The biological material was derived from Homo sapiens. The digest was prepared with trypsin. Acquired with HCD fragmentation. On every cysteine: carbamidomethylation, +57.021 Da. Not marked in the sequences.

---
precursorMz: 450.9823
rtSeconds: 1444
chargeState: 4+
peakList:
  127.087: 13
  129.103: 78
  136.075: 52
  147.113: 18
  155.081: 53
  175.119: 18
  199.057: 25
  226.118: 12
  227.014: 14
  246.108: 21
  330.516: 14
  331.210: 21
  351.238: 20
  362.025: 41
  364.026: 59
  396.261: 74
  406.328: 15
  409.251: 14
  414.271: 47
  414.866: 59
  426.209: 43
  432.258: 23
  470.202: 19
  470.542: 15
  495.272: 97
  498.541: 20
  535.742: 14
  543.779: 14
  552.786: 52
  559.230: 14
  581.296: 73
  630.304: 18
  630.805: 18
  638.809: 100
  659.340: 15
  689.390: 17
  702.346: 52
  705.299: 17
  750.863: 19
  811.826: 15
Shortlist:
  KGPLEN[Deamidated]GDGDKEKTGVR | 99%
PTMs: deamidation on N6
Formula: C74H125N23O29
Precursor mass error: -0.7 ppm
Explained intensity: 51%
Source protein: Polycomb group RING finger protein 2 (PCGF2, P35227)
Location: 148-164
Taxon: Homo sapiens
Measured neutral mass: 1799.900 Da
Interpreted peaks: int(GP-CO) at 127.087; int(GP) at 155.081; y1+ at 175.119; y9+++ at 330.516; y3+ at 331.210; b4+ at 396.261; y7++ at 409.251; y12+++ at 426.209; y4+ at 432.258; y9++ at 495.272; y10-H2O++ at 543.779; y10++ at 552.786; y11++ at 581.296; y12-NH3++ at 630.304; y12-NH3++ iso1 at 630.805; y12++ at 638.809; y6+ at 689.390; y14-H2O++ at 750.863